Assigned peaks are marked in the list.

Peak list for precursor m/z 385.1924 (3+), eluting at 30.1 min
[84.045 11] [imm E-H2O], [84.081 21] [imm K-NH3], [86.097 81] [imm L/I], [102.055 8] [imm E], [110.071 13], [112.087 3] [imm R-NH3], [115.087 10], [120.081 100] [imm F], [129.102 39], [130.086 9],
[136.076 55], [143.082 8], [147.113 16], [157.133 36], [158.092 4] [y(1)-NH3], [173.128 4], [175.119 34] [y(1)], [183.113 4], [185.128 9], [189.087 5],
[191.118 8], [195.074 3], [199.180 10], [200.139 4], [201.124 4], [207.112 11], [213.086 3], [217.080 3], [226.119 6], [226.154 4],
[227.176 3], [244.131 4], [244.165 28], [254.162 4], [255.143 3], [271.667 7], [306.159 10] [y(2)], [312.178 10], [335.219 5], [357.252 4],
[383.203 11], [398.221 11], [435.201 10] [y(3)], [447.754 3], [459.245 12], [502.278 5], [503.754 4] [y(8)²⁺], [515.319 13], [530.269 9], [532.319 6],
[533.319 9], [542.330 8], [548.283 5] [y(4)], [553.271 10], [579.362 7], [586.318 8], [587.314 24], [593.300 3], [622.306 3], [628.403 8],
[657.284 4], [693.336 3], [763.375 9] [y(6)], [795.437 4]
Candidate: FDKSQIEMR (prob. 99%)
Mods: none
Theoretical neutral mass: 1152.5597 Da
Precursor error: -3.8 ppm
Matched intensity: 38%
Bonds covered: 6 of 8
Protein match: Trichohyalin (100123358, A0A7M7IVG6)
Taxon: Nasonia vitripennis
Residues whose order the peaks leave open: D2-K3, S4-Q5
Another precursor seems to contribute: RPEFYFHR (3+), giving b(2) 254.162, y(2) 312.178, b(3) 383.203, y(3) 459.245, b(4) 530.269, y(4) 622.306, b(5) 693.336

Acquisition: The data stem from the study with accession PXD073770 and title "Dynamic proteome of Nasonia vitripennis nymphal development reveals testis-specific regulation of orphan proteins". organism=Nasonia vitripennis. Digestion enzyme: trypsin. Analysis was carried out on Q Exactive HF.